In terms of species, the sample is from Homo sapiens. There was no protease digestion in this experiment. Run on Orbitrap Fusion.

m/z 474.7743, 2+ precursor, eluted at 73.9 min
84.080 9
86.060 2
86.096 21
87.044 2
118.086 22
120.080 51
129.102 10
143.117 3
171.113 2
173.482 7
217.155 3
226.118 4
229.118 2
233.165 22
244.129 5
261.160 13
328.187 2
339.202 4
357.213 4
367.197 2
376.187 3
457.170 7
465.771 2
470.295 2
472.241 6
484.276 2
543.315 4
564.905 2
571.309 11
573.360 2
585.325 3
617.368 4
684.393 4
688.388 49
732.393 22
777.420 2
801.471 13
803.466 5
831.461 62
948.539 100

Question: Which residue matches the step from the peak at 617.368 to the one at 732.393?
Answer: gap=115.025; residue=aspartate (D); residue mass=115.027

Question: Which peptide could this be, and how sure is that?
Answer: FLDKLDVV
Estimated probability: 99%

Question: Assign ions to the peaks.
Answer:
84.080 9 immonium K-NH3
86.060 2 none
86.096 21 immonium L/I
87.044 2 none
118.086 22 y1
120.080 51 immonium F
129.102 10 none
143.117 3 none
171.113 2 none
173.482 7 none
217.155 3 y2
226.118 4 none
229.118 2 int LD
233.165 22 a2
244.129 5 b4-NH3++
261.160 13 b2
328.187 2 int LDV
339.202 4 none
357.213 4 int LDK
367.197 2 none
376.187 3 b3
457.170 7 none
465.771 2 parent-H2O++
470.295 2 int LDKL
472.241 6 int DKLD
484.276 2 none
543.315 4 none
564.905 2 none
571.309 11 none
573.360 2 y5
585.325 3 none
617.368 4 b5
684.393 4 none
688.388 49 y6
732.393 22 b6
777.420 2 none
801.471 13 y7
803.466 5 a7
831.461 62 b7
948.539 100 parent